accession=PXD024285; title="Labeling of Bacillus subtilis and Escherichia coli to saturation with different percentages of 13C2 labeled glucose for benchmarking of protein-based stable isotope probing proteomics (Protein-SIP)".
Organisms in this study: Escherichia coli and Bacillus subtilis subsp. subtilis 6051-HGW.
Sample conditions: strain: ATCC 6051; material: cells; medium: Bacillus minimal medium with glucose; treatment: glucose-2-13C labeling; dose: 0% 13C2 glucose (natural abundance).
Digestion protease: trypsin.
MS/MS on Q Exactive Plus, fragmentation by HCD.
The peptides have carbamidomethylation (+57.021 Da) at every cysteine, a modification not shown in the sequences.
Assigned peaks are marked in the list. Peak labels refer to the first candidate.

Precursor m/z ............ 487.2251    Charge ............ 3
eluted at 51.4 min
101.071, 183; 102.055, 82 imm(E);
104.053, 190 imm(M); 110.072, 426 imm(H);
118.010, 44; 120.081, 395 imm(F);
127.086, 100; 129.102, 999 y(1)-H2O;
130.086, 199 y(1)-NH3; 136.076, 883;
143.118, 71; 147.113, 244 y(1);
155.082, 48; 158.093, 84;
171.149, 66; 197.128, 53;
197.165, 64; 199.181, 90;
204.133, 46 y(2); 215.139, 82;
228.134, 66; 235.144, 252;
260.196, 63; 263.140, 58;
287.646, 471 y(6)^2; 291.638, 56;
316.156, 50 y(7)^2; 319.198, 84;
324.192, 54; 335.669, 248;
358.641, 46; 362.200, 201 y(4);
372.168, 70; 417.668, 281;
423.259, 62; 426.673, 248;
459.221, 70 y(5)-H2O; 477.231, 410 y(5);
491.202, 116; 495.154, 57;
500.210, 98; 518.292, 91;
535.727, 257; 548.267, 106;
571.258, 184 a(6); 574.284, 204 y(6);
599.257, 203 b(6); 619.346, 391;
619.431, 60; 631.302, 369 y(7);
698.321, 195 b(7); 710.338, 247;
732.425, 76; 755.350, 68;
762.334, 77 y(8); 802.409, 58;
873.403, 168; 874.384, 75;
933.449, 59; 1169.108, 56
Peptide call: GGEFHAVMGPN(deam)GTGK
ID confidence: 0.98
Calculated monoisotopic mass: 1458.6562 Da
Precursor mass error: -1.8 ppm
Intensity explained: 48%
Measured neutral mass: 1458.653 Da